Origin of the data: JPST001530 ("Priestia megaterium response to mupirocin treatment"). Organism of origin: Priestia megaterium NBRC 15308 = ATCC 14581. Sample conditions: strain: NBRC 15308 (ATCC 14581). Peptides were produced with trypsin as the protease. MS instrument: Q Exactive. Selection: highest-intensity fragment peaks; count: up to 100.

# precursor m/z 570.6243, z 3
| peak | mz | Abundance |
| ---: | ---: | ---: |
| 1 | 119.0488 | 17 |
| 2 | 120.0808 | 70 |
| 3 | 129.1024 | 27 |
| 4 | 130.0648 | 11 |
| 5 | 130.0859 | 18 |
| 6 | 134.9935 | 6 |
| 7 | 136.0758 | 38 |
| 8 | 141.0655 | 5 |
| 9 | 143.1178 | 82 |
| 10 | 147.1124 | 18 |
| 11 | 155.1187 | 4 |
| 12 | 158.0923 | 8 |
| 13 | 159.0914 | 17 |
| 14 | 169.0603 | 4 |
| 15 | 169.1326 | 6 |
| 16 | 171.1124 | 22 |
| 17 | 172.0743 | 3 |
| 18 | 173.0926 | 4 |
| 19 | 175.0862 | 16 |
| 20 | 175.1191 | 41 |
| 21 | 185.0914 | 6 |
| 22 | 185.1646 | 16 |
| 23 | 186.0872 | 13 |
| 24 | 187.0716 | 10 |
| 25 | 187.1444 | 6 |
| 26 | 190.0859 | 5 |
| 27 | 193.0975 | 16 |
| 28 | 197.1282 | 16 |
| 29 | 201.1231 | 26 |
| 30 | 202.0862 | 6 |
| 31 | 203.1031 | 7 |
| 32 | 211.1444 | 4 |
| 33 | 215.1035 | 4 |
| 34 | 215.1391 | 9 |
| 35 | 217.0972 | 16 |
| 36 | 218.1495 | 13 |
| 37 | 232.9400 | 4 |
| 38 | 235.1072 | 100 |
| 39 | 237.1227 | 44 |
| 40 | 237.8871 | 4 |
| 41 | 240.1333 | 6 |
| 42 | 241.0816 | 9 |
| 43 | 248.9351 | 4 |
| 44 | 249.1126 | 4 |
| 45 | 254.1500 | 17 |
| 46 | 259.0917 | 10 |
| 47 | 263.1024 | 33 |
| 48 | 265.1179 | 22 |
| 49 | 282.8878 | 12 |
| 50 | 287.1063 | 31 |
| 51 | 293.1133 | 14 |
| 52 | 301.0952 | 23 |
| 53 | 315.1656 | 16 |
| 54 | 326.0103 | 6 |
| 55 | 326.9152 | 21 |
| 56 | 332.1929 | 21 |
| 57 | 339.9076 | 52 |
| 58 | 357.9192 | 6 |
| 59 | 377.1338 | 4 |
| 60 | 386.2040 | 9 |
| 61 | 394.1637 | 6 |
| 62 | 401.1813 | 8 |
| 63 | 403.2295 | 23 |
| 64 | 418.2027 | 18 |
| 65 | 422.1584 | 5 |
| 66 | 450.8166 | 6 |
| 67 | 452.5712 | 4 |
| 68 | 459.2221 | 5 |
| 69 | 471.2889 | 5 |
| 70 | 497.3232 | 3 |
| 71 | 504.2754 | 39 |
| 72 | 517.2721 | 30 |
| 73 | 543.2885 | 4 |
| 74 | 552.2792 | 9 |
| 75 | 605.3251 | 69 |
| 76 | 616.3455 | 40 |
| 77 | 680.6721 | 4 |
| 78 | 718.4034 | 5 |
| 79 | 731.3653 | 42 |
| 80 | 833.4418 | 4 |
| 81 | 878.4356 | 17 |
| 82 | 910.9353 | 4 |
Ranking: {"GITYEELADITTANAK": 0.99}
Formula: C74H120N18O28
Precursor error: -0.5 ppm
Explained intensity: 32%
Bonds covered: 9 of 15
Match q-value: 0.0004
Protein: Hydrolase, TatD family protein (BG04_2334, A0A0B6AVQ8)
Location: 234-249
Protein's organism: Priestia megaterium
Residues the ladder does not order: G1-I2, T3-A8
Assigned peaks:
129.1024,y1-H2O
130.0859,y1-NH3
136.0758,imm. Y
143.1178,a2
147.1124,y1
171.1124,b2
201.1231,y2-NH3
218.1495,y2
254.1500,b3-H2O
315.1656,y3-NH3
332.1929,y3
386.2040,y4-NH3
403.2295,y4
422.1584,internal YEE
504.2754,y5
605.3251,y6
718.4034,y7
833.4418,y8
Probably mixed in: DFFDVVNER [z=2] - y1 175.1191, b2 263.1024, y3 418.2027, y4 517.2721, y6 731.3653, y7 878.4356